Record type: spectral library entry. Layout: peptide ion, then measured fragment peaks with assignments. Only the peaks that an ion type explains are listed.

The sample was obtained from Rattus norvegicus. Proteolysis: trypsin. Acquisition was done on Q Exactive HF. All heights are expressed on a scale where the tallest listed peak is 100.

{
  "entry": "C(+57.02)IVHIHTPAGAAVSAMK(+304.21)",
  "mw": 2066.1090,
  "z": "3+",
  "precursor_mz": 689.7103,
  "m_z": [110.071, 169.097, 226.119, 246.127, 274.122, 297.156, 305.215, 368.193, 451.320, 510.249, 582.361, 623.334, 653.398, 740.430, 760.393, 839.500, 843.428, 861.440, 1029.530, 1068.542, 1086.552, 1129.594, 1139.576, 1157.589, 1200.631, 1210.613, 1228.626, 1396.716],
  "RelativeIntensity": [32, 10, 14, 25, 14, 12, 16, 9, 76, 16, 66, 19, 36, 93, 28, 16, 25, 77, 19, 19, 80, 26, 24, 100, 10, 12, 55, 11],
  "label": ["Imm-H", "internal-PA", "internal-PAG", "a2", "b2", "internal-PAGA", "cleaved tag", "internal-PAGAA", "y1", "b4", "y2", "b5", "y3", "y4", "b6", "y5", "b7-18", "b7", "b9", "b10-18", "b10", "a11", "b11-18", "b11", "a12", "b12-18", "b12", "b14-18"]
}
Assignment confidence: high

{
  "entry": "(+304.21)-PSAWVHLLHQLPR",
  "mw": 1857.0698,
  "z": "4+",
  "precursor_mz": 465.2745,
  "m_z": [110.071, 159.092, 175.119, 223.156, 237.135, 251.151, 255.145, 272.172, 350.219, 385.256, 489.300, 513.315, 560.337, 650.374, 718.421, 746.418, 763.458, 845.484, 876.542, 954.549, 982.544, 1013.601, 1095.629, 1112.669],
  "RelativeIntensity": [100, 45, 12, 16, 15, 20, 14, 24, 9, 16, 10, 35, 17, 68, 27, 19, 74, 18, 64, 15, 22, 61, 15, 16],
  "label": ["Imm-H", "Imm-W", "y1", "internal-HL-28", "internal-VH", "internal-HL", "y2-17", "y2", "internal-VHL", "y3", "b2", "y4", "b3", "y5", "a4", "b4", "y6", "b5", "y7", "a6", "b6", "y8", "b7", "y9"]
}
Assignment confidence: high